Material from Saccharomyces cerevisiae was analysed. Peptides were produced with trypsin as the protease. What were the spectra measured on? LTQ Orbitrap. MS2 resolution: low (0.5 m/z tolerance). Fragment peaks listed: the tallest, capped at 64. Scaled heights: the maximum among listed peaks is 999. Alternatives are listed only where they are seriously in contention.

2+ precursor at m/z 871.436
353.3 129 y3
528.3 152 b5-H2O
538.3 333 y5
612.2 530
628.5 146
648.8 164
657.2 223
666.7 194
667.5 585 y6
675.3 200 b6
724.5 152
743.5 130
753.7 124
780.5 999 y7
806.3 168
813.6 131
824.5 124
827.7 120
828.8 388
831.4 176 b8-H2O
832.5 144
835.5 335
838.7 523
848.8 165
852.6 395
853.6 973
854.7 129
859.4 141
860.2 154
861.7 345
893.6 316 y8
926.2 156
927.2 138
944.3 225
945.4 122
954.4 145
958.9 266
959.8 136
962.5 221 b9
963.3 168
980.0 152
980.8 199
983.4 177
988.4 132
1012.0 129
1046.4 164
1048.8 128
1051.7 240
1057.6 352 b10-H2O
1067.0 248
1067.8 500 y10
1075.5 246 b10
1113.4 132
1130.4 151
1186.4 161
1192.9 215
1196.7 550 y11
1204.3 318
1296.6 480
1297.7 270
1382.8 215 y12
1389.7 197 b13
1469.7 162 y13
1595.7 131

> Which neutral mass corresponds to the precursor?
A neutral mass of 1740.857 Da follows from (m/z − 1.00728) × 2.

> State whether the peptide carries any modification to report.
Yes, the following: a heavy SILAC label on K16.

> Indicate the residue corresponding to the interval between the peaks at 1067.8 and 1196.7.
They sit 128.9 apart, and that matches glutamate (E) (residue mass 129.0).

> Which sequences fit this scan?
SNASWESSIIEGQLSK(+6.02)
Estimated confidence: confident, 99%